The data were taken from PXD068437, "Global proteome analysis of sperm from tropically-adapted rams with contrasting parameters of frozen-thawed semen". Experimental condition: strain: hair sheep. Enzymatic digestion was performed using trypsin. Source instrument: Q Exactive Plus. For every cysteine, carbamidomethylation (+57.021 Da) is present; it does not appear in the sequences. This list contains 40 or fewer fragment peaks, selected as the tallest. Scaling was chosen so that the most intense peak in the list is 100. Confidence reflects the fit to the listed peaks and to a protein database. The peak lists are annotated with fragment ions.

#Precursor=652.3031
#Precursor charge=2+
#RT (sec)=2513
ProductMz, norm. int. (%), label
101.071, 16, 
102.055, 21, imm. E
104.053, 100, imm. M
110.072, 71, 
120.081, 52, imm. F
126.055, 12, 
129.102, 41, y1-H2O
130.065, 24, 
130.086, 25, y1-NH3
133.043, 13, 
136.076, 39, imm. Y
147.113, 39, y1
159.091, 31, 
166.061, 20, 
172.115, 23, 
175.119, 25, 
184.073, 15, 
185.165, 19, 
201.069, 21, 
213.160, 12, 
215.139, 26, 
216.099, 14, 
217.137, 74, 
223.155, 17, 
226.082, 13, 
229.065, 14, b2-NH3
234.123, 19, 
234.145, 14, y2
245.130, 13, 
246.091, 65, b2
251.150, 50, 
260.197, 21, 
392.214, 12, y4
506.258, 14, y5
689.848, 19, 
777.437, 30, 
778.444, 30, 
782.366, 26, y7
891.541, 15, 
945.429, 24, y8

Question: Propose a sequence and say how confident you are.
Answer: MNLYEFNSASK
Confidence: 99%

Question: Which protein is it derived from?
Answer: Disintegrin and metalloproteinase domain-containing protein 20-like (JEQ12_018425, A0A836A9Y0), residues 370 to 380 (not unique: other genes encoding it, 1).